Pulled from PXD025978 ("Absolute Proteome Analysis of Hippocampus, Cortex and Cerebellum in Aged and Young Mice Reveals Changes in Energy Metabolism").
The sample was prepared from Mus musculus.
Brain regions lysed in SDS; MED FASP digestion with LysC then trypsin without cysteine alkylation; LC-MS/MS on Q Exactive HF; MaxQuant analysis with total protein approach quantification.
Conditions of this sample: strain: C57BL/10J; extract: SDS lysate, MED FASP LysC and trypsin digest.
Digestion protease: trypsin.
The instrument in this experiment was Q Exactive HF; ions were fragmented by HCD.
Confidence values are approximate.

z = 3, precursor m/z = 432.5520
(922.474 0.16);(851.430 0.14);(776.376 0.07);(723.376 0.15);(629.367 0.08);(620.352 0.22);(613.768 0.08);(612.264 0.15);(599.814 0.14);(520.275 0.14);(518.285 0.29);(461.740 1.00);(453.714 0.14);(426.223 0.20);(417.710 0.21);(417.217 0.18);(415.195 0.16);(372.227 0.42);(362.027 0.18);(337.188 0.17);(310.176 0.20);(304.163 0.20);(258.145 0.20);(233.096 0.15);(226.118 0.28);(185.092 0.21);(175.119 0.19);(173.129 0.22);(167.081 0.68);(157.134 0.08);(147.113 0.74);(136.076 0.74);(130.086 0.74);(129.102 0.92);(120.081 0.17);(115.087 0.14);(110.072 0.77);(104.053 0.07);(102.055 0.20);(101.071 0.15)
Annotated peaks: 101.071 (Q immonium), 102.055 (a1+), 104.053 (M immonium), 129.102 (y1-H2O+), 130.086 (y1-NH3+), 136.076 (Y immonium), 147.113 (y1+), 233.096 (a2+), 310.176 (y2+), 417.217 (y6-H2O++), 417.710 (y6-NH3++), 426.223 (y6++), 461.740 (y7++), 518.285 (y8++), 723.376 (y5+), 851.430 (y6+), 922.474 (y7+)
Peptide: EMIAQQREYK [confident]
PTMs: none | Chemical formula: C55H90N16O18S | Theoretical neutral mass: 1294.6340 Da | Error: +0.2 ppm | Bonds covered: 6 of 9 | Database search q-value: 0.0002 | Organism: Mus musculus | Residues the ladder does not order: E1-M2, Q6-E8